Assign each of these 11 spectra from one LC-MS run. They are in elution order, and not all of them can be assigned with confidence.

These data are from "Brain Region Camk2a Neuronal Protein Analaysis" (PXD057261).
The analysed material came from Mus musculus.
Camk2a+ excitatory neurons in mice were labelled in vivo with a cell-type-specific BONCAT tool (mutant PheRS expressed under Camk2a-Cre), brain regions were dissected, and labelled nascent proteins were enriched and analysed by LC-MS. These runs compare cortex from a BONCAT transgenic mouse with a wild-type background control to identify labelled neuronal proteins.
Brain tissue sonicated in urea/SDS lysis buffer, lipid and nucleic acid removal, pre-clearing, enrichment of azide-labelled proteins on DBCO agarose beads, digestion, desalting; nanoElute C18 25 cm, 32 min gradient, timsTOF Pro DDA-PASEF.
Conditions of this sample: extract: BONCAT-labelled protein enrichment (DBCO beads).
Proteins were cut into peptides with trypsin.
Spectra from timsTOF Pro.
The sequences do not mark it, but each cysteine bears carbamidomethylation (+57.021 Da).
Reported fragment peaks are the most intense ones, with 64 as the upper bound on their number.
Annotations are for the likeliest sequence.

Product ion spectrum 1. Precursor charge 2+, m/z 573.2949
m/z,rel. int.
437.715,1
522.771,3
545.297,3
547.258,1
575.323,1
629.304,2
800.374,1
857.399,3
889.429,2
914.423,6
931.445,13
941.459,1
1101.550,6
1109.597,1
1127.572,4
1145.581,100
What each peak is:
1145.581 parent
931.445 y12
914.423 y12-NH3
522.771 y13++
857.399 y11-NH3
629.304 y7-NH3
800.374 y10-NH3
437.715 y11++
Shortlist:
* TLGGGGGGGSGGRR (60%)
Measured neutral mass: 1144.575 Da

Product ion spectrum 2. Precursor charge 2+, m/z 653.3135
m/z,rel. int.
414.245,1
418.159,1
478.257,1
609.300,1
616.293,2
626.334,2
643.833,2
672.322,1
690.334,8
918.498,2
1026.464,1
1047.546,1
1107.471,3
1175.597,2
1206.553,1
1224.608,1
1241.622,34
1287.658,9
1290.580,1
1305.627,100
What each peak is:
1305.627 parent
690.334 y5
626.334 y5-CH4SO
616.293 b6
1206.553 y10
672.322 y5-H2O
478.257 y3
Shortlist:
* VVNTSDPDM(ox)RR (90%)
Intensity explained: 66% | Protein's organism: Mus musculus | Measured neutral mass: 1304.612 Da | Stretches of unproven order: V2-D6, P7-D8, M9-R11

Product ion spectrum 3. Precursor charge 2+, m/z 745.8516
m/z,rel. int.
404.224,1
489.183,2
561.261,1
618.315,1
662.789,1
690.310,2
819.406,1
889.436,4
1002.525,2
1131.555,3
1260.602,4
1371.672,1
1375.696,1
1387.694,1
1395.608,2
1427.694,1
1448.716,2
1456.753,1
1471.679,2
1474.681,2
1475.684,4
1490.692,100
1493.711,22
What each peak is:
1490.692 parent
1260.602 y10
889.436 y7
1131.555 y9
690.310 y5
489.183 b4
1002.525 y8
561.261 y4
Shortlist:
* TEEELAKEEQER (90%)
Intensity explained: 72% | Protein's organism: Mus musculus | Measured neutral mass: 1489.689 Da | Stretches of unproven order: T1-E2, A6-K7, E9-R12

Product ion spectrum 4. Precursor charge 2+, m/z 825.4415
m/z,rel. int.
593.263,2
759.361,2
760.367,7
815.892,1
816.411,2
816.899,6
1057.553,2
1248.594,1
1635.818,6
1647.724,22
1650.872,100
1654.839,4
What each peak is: none made
Shortlist:
* IKEKYIDQEELNK (60%)
Measured neutral mass: 1648.868 Da

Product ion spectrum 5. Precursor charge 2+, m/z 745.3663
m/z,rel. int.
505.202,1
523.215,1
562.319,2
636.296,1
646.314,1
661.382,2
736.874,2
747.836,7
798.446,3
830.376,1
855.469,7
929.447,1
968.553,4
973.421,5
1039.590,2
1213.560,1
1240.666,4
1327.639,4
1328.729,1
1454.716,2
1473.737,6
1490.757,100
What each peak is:
973.421 y9
646.314 y6
Shortlist:
* IQFKPDDGTTPDR (60%)
Measured neutral mass: 1488.718 Da
Apparently also in the isolation window: YSNSALGHVNSTIK (2+), giving b5 523.215, y5 562.319, b6 636.296, y7 798.446, b8 830.376, y8 855.469, b9 929.447, y9 968.553, y10 1039.590, y12 1240.666

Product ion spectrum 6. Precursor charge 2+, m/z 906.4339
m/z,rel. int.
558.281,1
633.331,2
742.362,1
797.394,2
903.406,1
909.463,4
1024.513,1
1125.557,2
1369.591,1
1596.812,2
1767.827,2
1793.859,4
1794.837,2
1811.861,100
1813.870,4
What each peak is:
909.463 y7
633.331 y5
1125.557 y9
558.281 b5
1024.513 y8
903.406 b8
Shortlist:
* SEILDETDLYTDNRK (90%)
Intensity explained: 8% | Protein's organism: Mus musculus | Measured neutral mass: 1810.853 Da | Stretches of unproven order: S1-D5, L9-Y10, T11-K15

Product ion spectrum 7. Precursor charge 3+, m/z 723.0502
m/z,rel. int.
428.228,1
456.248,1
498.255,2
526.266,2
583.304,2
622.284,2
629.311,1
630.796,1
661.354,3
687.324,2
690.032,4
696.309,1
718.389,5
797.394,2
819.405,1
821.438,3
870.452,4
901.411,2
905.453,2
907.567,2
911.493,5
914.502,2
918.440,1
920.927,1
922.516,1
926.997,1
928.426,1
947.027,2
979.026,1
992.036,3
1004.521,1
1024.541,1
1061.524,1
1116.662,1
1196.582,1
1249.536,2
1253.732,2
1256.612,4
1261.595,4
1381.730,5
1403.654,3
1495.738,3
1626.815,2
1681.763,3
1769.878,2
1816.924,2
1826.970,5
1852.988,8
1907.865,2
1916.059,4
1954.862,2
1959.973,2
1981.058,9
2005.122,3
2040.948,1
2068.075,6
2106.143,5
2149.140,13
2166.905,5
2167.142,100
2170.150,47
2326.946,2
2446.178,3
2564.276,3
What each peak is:
2167.142 parent
1981.058 y17
1852.988 y15
2068.075 y18
870.452 y14++
690.032 y18+++
821.438 b15++
526.266 y4
1626.815 y13
687.324 y11++
907.567 b9
622.284 y10-NH3++
630.796 y10++
1196.582 y10-CH4SO
926.997 y15++
Shortlist:
* VSGALIRPLPSQQM(ox)FDHVR (90%)
Intensity explained: 46% | Protein's organism: Mus musculus | Measured neutral mass: 2166.129 Da | Stretches of unproven order: G3-A4, R7-P8, P10-F15, D16-R19

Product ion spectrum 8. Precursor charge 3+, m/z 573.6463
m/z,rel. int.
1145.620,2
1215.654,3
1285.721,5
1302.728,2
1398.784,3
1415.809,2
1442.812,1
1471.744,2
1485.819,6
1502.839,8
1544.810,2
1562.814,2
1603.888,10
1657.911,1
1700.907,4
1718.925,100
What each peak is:
1718.925 parent
1603.888 y13
1502.839 y12
1485.819 y12-NH3
1398.784 y11-NH3
1302.728 y10
1544.810 b13
1415.809 y11
Shortlist:
* DTSLYRPALEELRR (90%)
Intensity explained: 87% | Protein's organism: Mus musculus | Measured neutral mass: 1717.917 Da | Stretches of unproven order: Y5-R13

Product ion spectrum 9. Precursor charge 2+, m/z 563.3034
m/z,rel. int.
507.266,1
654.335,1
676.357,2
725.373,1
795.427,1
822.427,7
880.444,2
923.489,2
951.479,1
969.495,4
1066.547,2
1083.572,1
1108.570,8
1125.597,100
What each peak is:
1125.597 parent
822.427 y8
969.495 y9
676.357 b6
923.489 a9
880.444 b8
951.479 b9
725.373 y7
654.335 y6
507.266 y5
Shortlist:
* RFPAFGFGAR (99%)
Intensity explained: 91% | Protein's organism: Mus musculus | Measured neutral mass: 1124.592 Da | Stretches of unproven order: F7-G8

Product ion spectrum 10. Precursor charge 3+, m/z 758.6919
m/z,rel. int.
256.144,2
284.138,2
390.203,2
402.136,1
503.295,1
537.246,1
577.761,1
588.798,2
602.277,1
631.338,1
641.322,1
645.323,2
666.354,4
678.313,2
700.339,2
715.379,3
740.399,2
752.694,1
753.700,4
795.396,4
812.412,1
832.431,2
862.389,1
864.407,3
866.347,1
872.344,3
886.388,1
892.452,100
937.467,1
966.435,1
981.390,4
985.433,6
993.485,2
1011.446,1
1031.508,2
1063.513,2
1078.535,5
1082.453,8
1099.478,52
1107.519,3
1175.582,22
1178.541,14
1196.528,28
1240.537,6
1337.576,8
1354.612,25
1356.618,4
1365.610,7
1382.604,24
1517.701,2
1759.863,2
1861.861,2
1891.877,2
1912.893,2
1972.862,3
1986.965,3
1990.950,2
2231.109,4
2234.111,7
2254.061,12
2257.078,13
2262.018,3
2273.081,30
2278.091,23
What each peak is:
892.452 y7
1099.478 b12
1196.528 b13
1354.612 a14
1382.604 b14
1175.582 y9
1082.453 b12-NH3
985.433 b11
1078.535 y8
795.396 y6
666.354 y5
872.344 b10
256.144 internal-PW-CO
645.323 y10++
390.203 y3
284.138 internal-PW
752.694 parent-H2O+++
503.295 y4
886.388 b17++
Shortlist:
* DGGGDGGRAELNPWPEYINTR (90%)
Intensity explained: 60% | Protein's organism: Mus musculus | Measured neutral mass: 2273.054 Da | Stretches of unproven order: D1-E10, N19-R21

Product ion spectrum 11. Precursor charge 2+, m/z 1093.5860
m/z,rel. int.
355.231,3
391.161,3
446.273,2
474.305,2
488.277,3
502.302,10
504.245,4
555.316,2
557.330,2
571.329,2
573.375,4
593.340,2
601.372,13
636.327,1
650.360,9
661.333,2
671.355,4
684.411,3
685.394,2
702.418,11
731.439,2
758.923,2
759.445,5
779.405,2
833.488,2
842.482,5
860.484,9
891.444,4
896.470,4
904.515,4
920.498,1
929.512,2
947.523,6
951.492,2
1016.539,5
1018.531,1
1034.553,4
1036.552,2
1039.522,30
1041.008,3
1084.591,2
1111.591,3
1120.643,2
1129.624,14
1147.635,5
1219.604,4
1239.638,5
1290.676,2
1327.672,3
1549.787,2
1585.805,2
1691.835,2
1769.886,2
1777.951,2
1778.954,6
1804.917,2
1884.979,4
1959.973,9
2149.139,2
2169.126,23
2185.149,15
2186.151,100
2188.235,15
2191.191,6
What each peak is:
2186.151 parent
1039.522 y9
1129.624 b11-H2O
601.372 b5
702.418 b6
502.302 b4
1959.973 y18
650.360 y6
860.484 b8
947.523 b9
842.482 b8-H2O
1147.635 b11
1016.539 b10-H2O
1239.638 y11
759.445 b7
573.375 a5
1034.553 b10
684.411 b6-H2O
355.231 b3
929.512 b9-H2O
779.405 y7
474.305 a4
593.340 y5
446.273 y4
685.394 b6-NH3
Shortlist:
* LLQFVTGTSSIPYEGFASLR (99%)
Intensity explained: 64% | Protein's organism: Mus musculus | Measured neutral mass: 2185.157 Da | Stretches of unproven order: P12-Y13, A17-R20